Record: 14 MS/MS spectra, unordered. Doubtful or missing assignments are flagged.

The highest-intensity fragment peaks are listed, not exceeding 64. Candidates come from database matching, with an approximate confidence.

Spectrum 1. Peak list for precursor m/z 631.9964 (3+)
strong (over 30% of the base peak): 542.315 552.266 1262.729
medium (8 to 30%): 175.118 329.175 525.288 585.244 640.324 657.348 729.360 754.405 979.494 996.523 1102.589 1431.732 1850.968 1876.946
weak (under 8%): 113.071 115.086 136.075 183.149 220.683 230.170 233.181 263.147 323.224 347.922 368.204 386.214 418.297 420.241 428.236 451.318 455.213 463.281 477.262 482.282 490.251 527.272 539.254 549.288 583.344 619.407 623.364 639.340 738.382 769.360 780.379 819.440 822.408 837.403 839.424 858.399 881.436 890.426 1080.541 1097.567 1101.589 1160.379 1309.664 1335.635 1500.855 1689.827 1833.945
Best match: (+304.21)-DGYRTPLEDPNRR via the M+1 peak
Reliability: fairly high, 90%
Peak identities:
- imm. Y, 136.075
- y1, 175.118
- y4-NH3^2, 263.147
- y5^2, 329.175
- int(PNR), 368.204
- b1, 420.241
- y3-NH3, 428.236
- int(PLED), 455.213
- b2, 477.262
- y8-NH3^2, 490.251
- y4-NH3, 525.288
- y4, 542.315
- y9^2, 549.288
- int(PLEDP), 552.266
- b3, 640.324
- y5, 657.348
- y6-NH3, 769.360
- y8-NH3, 979.494
- y8, 996.523
- y9-NH3, 1080.541
- y9, 1097.567

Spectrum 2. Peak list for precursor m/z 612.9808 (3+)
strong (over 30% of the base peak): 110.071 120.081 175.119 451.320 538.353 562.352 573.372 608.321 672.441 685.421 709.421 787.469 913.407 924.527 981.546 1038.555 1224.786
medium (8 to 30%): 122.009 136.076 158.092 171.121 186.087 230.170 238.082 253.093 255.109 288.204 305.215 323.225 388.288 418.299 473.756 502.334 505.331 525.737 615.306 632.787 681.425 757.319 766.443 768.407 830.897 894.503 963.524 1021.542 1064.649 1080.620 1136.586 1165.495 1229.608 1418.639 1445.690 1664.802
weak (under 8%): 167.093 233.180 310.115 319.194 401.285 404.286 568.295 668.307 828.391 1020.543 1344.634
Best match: unassigned

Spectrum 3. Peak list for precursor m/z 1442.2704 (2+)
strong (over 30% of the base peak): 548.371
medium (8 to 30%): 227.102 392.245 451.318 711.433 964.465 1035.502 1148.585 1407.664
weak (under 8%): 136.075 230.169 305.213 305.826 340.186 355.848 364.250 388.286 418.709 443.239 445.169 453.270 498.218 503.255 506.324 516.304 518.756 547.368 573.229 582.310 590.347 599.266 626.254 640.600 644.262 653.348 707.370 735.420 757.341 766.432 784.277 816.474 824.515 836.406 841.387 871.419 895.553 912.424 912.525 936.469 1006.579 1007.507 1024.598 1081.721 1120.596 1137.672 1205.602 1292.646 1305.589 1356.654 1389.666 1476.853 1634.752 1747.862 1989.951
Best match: (+304.21)-SPW(+31.99)EQAIGSDPELLEALYPK(+304.21)
Reliability: fairly high, 90%
Precursor mass error: +2.2 ppm
Peak identities:
- imm. Y, 136.075
- int(PE), 227.102
- cleaved tag, 305.213
- int(PEL), 340.186
- a1, 364.250
- b1, 392.245
- int(PW(+31.99)E), 445.169
- y1, 451.318
- int(PELL), 453.270
- y2, 548.371
- int(PW(+31.99)EQ), 573.229
- int(PELLE), 582.310
- int(PW(+31.99)EQA), 644.262
- int(PELLEA), 653.348
- b3, 707.370
- y3, 711.433
- y4, 824.515
- b4, 836.406
- y5, 895.553
- a5, 936.469
- b5, 964.465
- y6-H2O, 1006.579
- a6, 1007.507
- y6, 1024.598
- b6, 1035.502
- a7, 1120.596
- y7, 1137.672
- b7, 1148.585
- b8, 1205.602
- b9, 1292.646
- b10-H2O, 1389.666
- b10, 1407.664
- y10, 1476.853

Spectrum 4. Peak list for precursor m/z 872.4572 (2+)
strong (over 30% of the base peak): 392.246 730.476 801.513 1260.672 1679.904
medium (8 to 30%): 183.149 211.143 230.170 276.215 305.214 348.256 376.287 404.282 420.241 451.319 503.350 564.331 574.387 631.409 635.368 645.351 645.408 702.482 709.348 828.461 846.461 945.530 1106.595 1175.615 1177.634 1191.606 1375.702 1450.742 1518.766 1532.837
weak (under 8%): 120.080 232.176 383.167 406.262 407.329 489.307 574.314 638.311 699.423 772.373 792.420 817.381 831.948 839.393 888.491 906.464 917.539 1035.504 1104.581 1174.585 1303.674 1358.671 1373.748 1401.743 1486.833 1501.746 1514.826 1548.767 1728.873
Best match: (+304.21)-DM(+15.99)AAFNERPIIF
Reliability: fairly high, 85%
Precursor mass error: +0.7 ppm
Peak identities:
- imm. F, 120.080
- cleaved tag, 305.214
- a1, 392.246
- b1, 420.241
- y4, 489.307
- b3-CH4SO, 574.314
- b3, 638.311
- b4-CH4SO, 645.351
- y5, 645.408
- b4, 709.348
- b5-CH4SO, 792.420
- y7, 888.491
- b6-CH4SO, 906.464
- b7-CH4SO, 1035.504
- y9, 1106.595
- y10, 1177.634
- b8-CH4SO, 1191.606
- y11-CH4SO, 1260.672
- b10-CH4SO, 1401.743
- b11-CH4SO, 1514.826

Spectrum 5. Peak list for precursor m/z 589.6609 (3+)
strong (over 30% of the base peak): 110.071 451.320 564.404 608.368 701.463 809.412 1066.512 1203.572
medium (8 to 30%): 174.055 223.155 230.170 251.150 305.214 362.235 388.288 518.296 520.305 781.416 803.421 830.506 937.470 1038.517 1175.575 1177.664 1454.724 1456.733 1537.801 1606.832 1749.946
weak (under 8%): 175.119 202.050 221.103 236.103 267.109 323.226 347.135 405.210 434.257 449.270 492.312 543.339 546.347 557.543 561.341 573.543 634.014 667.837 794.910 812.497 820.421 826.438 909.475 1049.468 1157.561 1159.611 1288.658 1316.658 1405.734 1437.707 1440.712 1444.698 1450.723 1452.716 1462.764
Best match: (+304.21)-GSAAW(+31.99)QEHLK(+304.21)
Reliability: fairly high, 90%
Precursor mass error: +0.0 ppm
Peak identities:
- imm. H, 110.071
- int(HL-CO), 223.155
- int(HL), 251.150
- int(EH), 267.109
- cleaved tag, 305.214
- int(W(+31.99)Q), 347.135
- b1, 362.235
- b2, 449.270
- y1, 451.320
- a3, 492.312
- b3, 520.305
- y2, 564.404
- y3, 701.463
- a5, 781.416
- b5, 809.412
- y4-H2O, 812.497
- y4, 830.506
- a6, 909.475
- b6, 937.470
- a7, 1038.517
- b7, 1066.512
- y6-NH3, 1159.611
- a8, 1175.575
- b8, 1203.572
- a9, 1288.658
- b9, 1316.658
- y9, 1405.734

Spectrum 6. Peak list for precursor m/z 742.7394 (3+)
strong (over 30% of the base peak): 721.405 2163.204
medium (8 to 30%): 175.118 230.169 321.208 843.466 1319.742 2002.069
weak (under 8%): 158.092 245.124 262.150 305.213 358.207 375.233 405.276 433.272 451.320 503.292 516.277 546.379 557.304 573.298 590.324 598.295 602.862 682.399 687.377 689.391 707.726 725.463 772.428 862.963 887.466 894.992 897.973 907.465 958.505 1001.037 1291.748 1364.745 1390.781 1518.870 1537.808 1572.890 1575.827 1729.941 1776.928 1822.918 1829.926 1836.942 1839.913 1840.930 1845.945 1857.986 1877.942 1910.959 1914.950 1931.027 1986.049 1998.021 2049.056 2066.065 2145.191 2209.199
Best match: (+304.21)-QLD(-18.01)EK(+304.21)DAM(+15.99)VSQLSR
Reliability: low, 45%
Other contenders: (+304.21)-QLDE(-18.01)K(+304.21)DAM(+15.99)VSQLSR - low, 40%
Peak identities, taking the likeliest candidate:
- y1-NH3, 158.092
- y1, 175.118
- y2-NH3, 245.124
- y2, 262.150
- cleaved tag, 305.213
- y3-NH3, 358.207
- y3, 375.233
- a1, 405.276
- b1, 433.272
- y4, 503.292
- y5-NH3, 573.298
- y5, 590.324
- b5^2, 602.862
- b7-NH3^2, 687.377
- y6, 689.391
- prec-CH4SO^3, 721.405
- y7-CH4SO, 772.428
- y8-CH4SO, 843.466
- y8, 907.465
- a6, 1291.748
- b6, 1319.742
- b7, 1390.781
- b8, 1537.808
- b9-CH4SO, 1572.890
- y13-CH4SO, 1729.941

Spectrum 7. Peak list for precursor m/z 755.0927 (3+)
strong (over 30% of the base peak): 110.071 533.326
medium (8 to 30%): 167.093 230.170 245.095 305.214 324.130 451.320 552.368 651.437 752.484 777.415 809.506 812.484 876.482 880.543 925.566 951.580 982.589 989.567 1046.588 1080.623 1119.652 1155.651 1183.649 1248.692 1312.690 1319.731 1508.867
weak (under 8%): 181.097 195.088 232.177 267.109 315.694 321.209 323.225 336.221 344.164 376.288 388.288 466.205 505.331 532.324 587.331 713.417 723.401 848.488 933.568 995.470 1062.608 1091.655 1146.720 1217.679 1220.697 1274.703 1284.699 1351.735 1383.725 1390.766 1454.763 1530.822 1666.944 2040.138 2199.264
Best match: (+304.21)-K(+100.02)PM(+15.99)VLGHEAAGTVTK(+304.21)
Reliability: medium, 80%
Other contenders: (+304.21)-K(+100.02)P(+15.99)MVLGHEAAGTVTK(+304.21) - very low, 10%
Peak identities, taking the likeliest candidate:
- imm. H, 110.071
- int(GH-CO), 167.093
- int(GH), 195.088
- int(PM(+15.99)), 245.095
- int(HE), 267.109
- cleaved tag, 305.214
- b2^2, 315.694
- int(GHE), 324.130
- int(PM(+15.99)V), 344.164
- y1, 451.320
- a1, 505.331
- b1, 533.326
- y2, 552.368
- y3, 651.437
- b3-CH4SO, 713.417
- y4, 752.484
- b3, 777.415
- y5, 809.506
- b4-CH4SO, 812.484
- a4, 848.488
- b4, 876.482
- y6, 880.543
- b5-CH4SO, 925.566
- y7-H2O, 933.568
- y7, 951.580
- b6-CH4SO, 982.589
- b5, 989.567
- b6, 1046.588
- y8-H2O, 1062.608
- y8, 1080.623
- b7-CH4SO, 1119.652
- a7, 1155.651
- b7, 1183.649
- y9, 1217.679
- b8-CH4SO, 1248.692
- y10, 1274.703
- a8, 1284.699
- b8, 1312.690
- b9-CH4SO, 1319.731
- b9, 1383.725
- b10-CH4SO, 1390.766
- b10, 1454.763
- y14-CH4SO, 1666.944

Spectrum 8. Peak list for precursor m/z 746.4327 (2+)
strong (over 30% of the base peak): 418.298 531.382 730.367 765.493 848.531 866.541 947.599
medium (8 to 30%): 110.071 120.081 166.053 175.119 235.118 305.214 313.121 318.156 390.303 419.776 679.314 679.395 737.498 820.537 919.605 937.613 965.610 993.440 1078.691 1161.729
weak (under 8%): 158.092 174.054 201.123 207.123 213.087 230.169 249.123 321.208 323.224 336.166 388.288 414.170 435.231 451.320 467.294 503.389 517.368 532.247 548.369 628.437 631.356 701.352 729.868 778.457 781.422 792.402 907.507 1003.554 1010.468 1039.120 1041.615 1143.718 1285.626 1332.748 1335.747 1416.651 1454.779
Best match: (+304.21)-LIPHTVLTFM(+15.99)
Reliability: high, 99%
Precursor mass error: +1.1 ppm
Peak identities:
- imm. H, 110.071
- imm. F, 120.081
- y1, 166.053
- int(TV), 201.123
- int(PH-CO), 207.123
- int(PH), 235.118
- y2-CH4SO, 249.123
- cleaved tag, 305.214
- y2, 313.121
- int(PHT-H2O), 318.156
- int(PHT), 336.166
- a1, 390.303
- y3, 414.170
- b1, 418.298
- int(PHTV), 435.231
- a2, 503.389
- b2, 531.382
- b3, 628.437
- a4, 737.498
- b4, 765.493
- b5-H2O, 848.531
- b5, 866.541
- a6, 937.613
- b6-H2O, 947.599
- b6, 965.610
- b7, 1078.691
- b8-H2O, 1161.729

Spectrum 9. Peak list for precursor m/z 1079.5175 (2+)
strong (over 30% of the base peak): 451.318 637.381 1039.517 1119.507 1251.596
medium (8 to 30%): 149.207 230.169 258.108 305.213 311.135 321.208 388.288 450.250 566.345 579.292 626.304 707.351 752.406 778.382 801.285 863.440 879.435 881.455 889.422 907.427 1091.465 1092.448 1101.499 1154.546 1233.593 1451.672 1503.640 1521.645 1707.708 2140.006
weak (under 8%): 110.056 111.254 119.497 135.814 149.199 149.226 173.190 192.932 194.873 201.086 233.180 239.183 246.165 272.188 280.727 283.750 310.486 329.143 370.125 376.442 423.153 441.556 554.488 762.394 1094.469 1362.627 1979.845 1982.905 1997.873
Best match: no reliable match

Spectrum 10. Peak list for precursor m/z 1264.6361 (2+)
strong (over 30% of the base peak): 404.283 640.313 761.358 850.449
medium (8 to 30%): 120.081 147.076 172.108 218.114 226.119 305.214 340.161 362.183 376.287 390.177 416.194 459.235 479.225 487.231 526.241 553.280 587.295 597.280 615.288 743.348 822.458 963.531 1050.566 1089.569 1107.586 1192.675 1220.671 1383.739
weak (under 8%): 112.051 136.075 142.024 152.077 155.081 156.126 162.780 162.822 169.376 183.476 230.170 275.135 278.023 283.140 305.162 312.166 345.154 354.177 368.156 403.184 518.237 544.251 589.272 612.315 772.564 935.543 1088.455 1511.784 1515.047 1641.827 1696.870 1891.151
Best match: [+304.2071]-VC[+45.9877]SPIISGLYQGAGAPGAGGFGAQ
Reliability: fairly high, 90%
Peak identities:
- imm. F, 120.081
- imm. Y, 136.075
- y1, 147.076
- int(PG), 155.081
- y2, 218.114
- int(GAP), 226.119
- y3, 275.135
- int(GAPG), 283.140
- cleaved tag, 305.214
- int(PGAGG), 340.161
- a1, 376.287
- b1, 404.283
- y5, 479.225
- int(PGAGGF), 487.231
- b2, 553.280
- a3, 612.315
- b3, 640.313
- y9, 761.358
- a5, 822.458
- b5, 850.449
- a6, 935.543
- b6, 963.531
- b7, 1050.566
- b8-H2O, 1089.569
- b8, 1107.586
- a9, 1192.675
- b9, 1220.671
- b10, 1383.739
- b11, 1511.784
- b14, 1696.870

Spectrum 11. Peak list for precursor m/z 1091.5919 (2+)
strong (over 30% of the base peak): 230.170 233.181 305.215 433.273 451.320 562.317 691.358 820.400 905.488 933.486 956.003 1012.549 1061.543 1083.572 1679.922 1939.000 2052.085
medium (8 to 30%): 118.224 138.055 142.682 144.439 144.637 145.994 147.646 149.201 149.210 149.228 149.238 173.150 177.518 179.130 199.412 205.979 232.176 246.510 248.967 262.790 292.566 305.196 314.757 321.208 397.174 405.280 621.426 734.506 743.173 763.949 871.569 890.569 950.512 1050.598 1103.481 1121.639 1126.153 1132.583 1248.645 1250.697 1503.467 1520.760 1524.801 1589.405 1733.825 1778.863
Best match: (+304.21)-QEEELQAK(+304.21)DEELL
Reliability: high, 99%
Precursor mass error: +1.4 ppm
Peak identities:
- cleaved tag, 305.215
- a1, 405.280
- b1, 433.273
- b2, 562.317
- b3, 691.358
- b4, 820.400
- a5, 905.488
- b5, 933.486
- y6, 1050.598
- b6, 1061.543
- y7, 1121.639
- b7, 1132.583
- b9, 1679.922

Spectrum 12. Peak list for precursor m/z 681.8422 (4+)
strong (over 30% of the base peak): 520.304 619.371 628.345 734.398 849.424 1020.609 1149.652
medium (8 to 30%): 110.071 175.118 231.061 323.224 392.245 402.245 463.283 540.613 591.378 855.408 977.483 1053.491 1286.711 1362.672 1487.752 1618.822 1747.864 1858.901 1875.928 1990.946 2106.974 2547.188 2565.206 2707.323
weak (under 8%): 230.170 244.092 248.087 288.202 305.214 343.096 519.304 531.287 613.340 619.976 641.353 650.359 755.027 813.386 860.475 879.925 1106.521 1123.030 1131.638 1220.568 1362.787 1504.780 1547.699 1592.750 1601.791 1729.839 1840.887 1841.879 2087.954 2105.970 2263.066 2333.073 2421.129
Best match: (+304.21)-SAGVDDQENW(+31.99)HEGK(+304.21)ENIR
Reliability: fairly high, 90%
Precursor mass error: +0.0 ppm
Peak identities:
- imm. H, 110.071
- y1, 175.118
- int(DD), 231.061
- int(DQ), 244.092
- y2, 288.202
- cleaved tag, 305.214
- b1, 392.245
- y3, 402.245
- b2, 463.283
- b3, 520.304
- y4, 531.287
- a4, 591.378
- b4, 619.371
- b5, 734.398
- b6, 849.424
- b7, 977.483
- y6, 1020.609
- y14^2, 1053.491
- b8, 1106.521
- y16-NH3^2, 1123.030
- y7-H2O, 1131.638
- y7, 1149.652
- b9, 1220.568
- y8, 1286.711
- prec^2, 1362.672
- y9-NH3, 1487.752
- y9, 1504.780
- y10-NH3, 1601.791
- y10, 1618.822
- y11-H2O, 1729.839
- y11, 1747.864
- y12-NH3, 1858.901
- y12, 1875.928
- y13, 1990.946
- y14-H2O, 2087.954
- y14, 2105.970

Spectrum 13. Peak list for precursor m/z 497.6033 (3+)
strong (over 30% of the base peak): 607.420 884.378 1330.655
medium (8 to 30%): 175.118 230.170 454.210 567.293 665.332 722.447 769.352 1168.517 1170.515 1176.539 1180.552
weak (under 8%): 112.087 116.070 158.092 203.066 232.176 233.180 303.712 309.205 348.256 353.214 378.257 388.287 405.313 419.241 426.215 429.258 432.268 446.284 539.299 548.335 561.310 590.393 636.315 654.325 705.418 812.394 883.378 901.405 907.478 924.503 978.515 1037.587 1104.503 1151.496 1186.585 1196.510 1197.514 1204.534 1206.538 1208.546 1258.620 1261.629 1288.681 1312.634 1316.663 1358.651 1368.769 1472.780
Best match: [+304.2071]-C[+45.9877]LSDDK[+304.2071]R
Reliability: fairly high, 90%
Peak identities:
- imm. R-NH3, 112.087
- y1-NH3, 158.092
- y1, 175.118
- int(SD), 203.066
- y3-NH3^2, 353.214
- y4^2, 419.241
- a1, 426.215
- b1, 454.210
- a2, 539.299
- int(DK[+304.2071]), 548.335
- b2, 567.293
- y2-NH3, 590.393
- y2, 607.420
- b3-H2O, 636.315
- b3, 654.325
- y3-NH3, 705.418
- y3, 722.447
- b4, 769.352
- b5, 884.378
- y5-NH3, 907.478
- y5, 924.503
- y6, 1037.587

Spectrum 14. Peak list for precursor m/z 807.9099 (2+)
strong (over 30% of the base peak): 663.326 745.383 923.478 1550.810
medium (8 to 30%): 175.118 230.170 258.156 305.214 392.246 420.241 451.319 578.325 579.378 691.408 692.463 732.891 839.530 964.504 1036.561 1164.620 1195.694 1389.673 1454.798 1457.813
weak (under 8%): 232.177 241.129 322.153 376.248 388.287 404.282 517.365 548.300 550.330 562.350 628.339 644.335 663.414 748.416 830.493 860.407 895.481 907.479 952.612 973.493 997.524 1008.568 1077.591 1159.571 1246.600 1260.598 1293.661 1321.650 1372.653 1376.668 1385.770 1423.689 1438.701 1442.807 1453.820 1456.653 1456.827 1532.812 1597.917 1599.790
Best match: (+304.21)-SWIDTGLSEM(+15.99)R
Reliability: fairly high, 90%
Precursor mass error: +0.5 ppm
Peak identities:
- y1, 175.118
- y2-CH4SO, 258.156
- cleaved tag, 305.214
- y2, 322.153
- b1, 392.246
- a2, 550.330
- b2, 578.325
- y6-CH4SO, 644.335
- a3, 663.414
- b3, 691.408
- y7-CH4SO, 745.383
- y8-CH4SO, 860.407
- b5, 907.479
- b6, 964.504
- y9-CH4SO, 973.493
- b7, 1077.591
- y10-CH4SO, 1159.571
- b8, 1164.620
- b9, 1293.661

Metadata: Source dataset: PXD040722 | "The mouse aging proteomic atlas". organism=Mus musculus. Proteins were proteolysed with trypsin. Instrument = Orbitrap Fusion Lumos.